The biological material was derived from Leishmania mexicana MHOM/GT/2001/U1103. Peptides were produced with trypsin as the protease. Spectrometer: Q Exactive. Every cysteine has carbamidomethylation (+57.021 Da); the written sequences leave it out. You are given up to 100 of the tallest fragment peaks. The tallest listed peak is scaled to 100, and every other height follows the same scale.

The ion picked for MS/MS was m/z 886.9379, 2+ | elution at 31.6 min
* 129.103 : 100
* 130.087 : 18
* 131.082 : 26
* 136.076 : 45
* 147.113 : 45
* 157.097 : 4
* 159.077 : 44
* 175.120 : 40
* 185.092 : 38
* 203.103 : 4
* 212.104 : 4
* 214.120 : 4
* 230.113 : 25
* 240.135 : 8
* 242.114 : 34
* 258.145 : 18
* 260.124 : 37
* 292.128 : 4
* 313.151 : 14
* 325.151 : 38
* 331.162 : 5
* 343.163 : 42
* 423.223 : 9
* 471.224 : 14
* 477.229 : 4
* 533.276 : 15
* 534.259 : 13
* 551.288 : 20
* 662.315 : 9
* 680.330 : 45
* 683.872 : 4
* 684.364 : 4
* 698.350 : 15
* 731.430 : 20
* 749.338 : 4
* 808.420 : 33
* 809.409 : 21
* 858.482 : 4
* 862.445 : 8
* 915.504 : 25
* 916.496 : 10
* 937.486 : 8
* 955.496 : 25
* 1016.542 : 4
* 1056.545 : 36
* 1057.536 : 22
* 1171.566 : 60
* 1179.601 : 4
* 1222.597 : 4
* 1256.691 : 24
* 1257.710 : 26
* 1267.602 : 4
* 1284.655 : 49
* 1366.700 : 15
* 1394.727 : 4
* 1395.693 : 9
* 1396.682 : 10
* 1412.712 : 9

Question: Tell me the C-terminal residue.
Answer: Lysine, written K.

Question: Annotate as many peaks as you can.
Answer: y1 +K at 147.11, y3 +FE at 423.22, y4 +Q at 551.29, y5 +E at 680.33, y6 +K at 808.42, y7 +F at 955.50, y8 +T at 1056.55, y9 +D at 1171.57, y10 +L at 1284.66, y11 +Q at 1412.71, b2 +SA at 159.08, b3 +T at 260.12, b11 at 1222.60, y1-H2O at 129.10, y1-NH3 at 130.09, y2-H2O at 258.15, y4-H2O at 533.28, y4-NH3 at 534.26, y5-H2O at 662.32, y7-H2O at 937.49, y10-NH3 at 1267.60, y11-NH3 at 1395.69, y11-NH3²⁺ at 698.35, b3-H2O at 242.11, b4-H2O at 343.16, b5-H2O at 471.22, a2 at 131.08, TT-H2O internal at 185.09, TT internal at 203.10, TQ-H2O internal at 212.10, TQ internal at 230.11, TTQ-H2O internal at 313.15, TTQ internal at 331.16

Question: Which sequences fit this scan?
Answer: SATTQLDTFKEQFEK (99%)

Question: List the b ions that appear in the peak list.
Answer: b2, b3 and b11.

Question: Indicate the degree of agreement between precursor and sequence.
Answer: The error is -0.9 ppm relative to the theoretical m/z of 886.9387.

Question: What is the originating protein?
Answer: Uncharacterized protein (LMXM_26_2490, E9AYN0), residues 472 to 486.